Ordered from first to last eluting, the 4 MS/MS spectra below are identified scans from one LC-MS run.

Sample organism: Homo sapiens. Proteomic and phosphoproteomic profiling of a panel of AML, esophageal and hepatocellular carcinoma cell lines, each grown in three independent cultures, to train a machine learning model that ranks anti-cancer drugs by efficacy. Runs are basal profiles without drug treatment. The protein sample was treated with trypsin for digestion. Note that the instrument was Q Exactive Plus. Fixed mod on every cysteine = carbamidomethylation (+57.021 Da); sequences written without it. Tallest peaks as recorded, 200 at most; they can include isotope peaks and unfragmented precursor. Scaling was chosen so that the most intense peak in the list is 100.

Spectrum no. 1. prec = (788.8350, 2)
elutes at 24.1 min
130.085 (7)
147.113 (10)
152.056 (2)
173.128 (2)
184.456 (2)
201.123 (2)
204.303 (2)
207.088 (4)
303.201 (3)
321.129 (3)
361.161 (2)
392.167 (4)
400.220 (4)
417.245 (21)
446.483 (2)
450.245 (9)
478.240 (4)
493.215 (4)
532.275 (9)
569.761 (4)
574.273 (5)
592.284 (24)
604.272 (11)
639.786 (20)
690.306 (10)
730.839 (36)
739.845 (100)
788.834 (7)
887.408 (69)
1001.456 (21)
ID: VTAS[Phospho]HNPEEDNGVK [99%]
Modified residues: phosphorylation on S4
Error: -0.8 ppm
From protein: Phosphoacetylglucosamine mutase (PGM3, O95394)
Protein positions: 61-74
Ions assigned: 130.085 (y1-NH3), 147.113 (y1), 173.128 (a2), 201.123 (b2), 303.201 (y3), 400.220 (y4-NH3), 417.245 (y4), 478.240 (b5-H3PO4), 532.275 (y5), 569.761 (y10++), 592.284 (b6-H3PO4), 604.272 (y11-H3PO4++), 639.786 (y12-H3PO4++), 690.306 (y13-H3PO4++), 739.845 (precursor-H3PO4++), 788.834 (precursor++), 887.408 (y8), 1001.456 (y9)

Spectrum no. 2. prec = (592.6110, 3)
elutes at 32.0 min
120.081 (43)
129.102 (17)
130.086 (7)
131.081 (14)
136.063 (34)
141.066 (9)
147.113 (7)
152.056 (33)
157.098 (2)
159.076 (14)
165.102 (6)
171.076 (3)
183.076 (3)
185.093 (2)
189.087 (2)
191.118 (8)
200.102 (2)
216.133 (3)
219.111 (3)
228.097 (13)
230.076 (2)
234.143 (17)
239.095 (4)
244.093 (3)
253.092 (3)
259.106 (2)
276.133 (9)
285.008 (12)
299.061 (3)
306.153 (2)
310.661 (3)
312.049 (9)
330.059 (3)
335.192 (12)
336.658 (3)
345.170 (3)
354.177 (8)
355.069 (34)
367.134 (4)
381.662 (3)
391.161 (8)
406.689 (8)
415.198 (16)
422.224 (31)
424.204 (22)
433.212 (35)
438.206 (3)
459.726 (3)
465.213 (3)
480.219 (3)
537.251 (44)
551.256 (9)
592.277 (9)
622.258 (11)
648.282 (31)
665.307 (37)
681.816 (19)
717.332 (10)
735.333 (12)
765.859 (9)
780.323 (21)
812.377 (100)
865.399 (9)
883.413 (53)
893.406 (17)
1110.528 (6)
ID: GTSPAHDNIAFQDSTSK [99%]
Modified residues: none
Error: -0.6 ppm
From protein: Inositol 1,4,5-triphosphate receptor associated 2 (IRAG2, Q12912)
Protein positions: 138-154
Ions assigned: 120.081 (immonium F), 129.102 (y1-H2O), 130.086 (y1-NH3), 131.081 (a2), 141.066 (b2-H2O), 147.113 (y1), 157.098 (internal-SP-CO), 159.076 (b2), 171.076 (internal-TS-H2O), 185.093 (internal-SP), 189.087 (internal-TS), 191.118 (internal-AF-CO), 216.133 (y2-H2O), 219.111 (internal-AF), 228.097 (b3-H2O), 230.076 (internal-DN), 234.143 (y2), 244.093 (internal-QD), 253.092 (internal-HD), 276.133 (b6++), 306.153 (internal-PAH), 335.192 (y3), 367.134 (internal-HDN), 381.662 (b8-H2O++), 391.161 (internal-FQD), 406.689 (y7++), 422.224 (y4), 438.206 (b9-H2O++), 480.219 (internal-HDNI), 537.251 (y5), 551.256 (b6), 665.307 (y6), 681.816 (y12++), 717.332 (y13++), 765.859 (y14++), 780.323 (b8), 812.377 (y7), 865.399 (y8-H2O), 883.413 (y8), 893.406 (b9), 1110.528 (y10)

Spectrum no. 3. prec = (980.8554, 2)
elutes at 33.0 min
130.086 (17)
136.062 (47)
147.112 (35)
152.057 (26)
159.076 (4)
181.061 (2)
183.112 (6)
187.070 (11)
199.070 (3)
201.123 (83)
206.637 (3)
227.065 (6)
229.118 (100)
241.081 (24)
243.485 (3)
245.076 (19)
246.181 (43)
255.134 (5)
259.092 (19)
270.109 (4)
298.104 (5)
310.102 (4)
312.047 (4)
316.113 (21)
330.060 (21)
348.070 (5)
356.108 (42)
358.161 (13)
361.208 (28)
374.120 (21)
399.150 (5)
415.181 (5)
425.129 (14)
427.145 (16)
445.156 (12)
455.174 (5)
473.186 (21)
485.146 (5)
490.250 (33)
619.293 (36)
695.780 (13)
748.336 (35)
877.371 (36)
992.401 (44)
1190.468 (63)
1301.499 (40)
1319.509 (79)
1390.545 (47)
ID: VEEDAES[Phospho]EDEEEEDVK [99%]
Modified residues: phosphorylation on S7
Error: -1.6 ppm
From protein: Nucleophosmin (NPM1, P06748)
Protein positions: 119-134
Ions assigned: 130.086 (y1-NH3), 147.112 (y1), 159.076 (internal-DA-CO), 187.070 (internal-DA), 201.123 (a2), 227.065 (internal-ED-H2O), 229.118 (b2), 241.081 (internal-EE-H2O), 245.076 (internal-ED), 246.181 (y2), 259.092 (internal-EE), 298.104 (internal-EDA-H2O), 316.113 (internal-EDA), 356.108 (internal-EED-H2O), 358.161 (b3), 361.208 (y3), 374.120 (internal-EED), 445.156 (internal-EEDA), 455.174 (b4-H2O), 473.186 (b4), 490.250 (y4), 619.293 (y5), 695.780 (y12-H3PO4++), 748.336 (y6), 877.371 (y7), 992.401 (y8), 1190.468 (y10-H3PO4), 1319.509 (y11-H3PO4), 1390.545 (y12-H3PO4)

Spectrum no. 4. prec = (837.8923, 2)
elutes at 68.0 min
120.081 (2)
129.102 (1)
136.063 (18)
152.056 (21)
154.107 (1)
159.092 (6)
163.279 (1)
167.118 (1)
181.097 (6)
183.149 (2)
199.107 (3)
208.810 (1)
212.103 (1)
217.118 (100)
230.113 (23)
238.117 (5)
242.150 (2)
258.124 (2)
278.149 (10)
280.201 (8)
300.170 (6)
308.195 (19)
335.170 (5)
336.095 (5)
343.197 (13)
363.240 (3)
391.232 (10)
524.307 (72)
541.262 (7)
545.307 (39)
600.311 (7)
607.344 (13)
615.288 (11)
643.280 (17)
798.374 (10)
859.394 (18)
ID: TQLWASEPGT[Phospho]PPLPT [98%]
Modified residues: phosphorylation on T10
Error: -0.1 ppm
From protein: Serrate RNA effector molecule homolog (SRRT, Q9BXP5)
Protein positions: 535-549
Ions assigned: 159.092 (immonium W), 199.107 (y2-H2O), 212.103 (b2-H2O), 217.118 (y2), 230.113 (b2), 242.150 (internal-QL), 258.124 (internal-WA), 300.170 (internal-LW), 308.195 (internal-PPL), 336.095 (internal-PGT[Phospho]), 343.197 (b3), 524.307 (y5), 600.311 (b5), 607.344 (y6-H3PO4), 643.280 (internal-PGT[Phospho]PPL), 798.374 (b7-H2O), 859.394 (y8)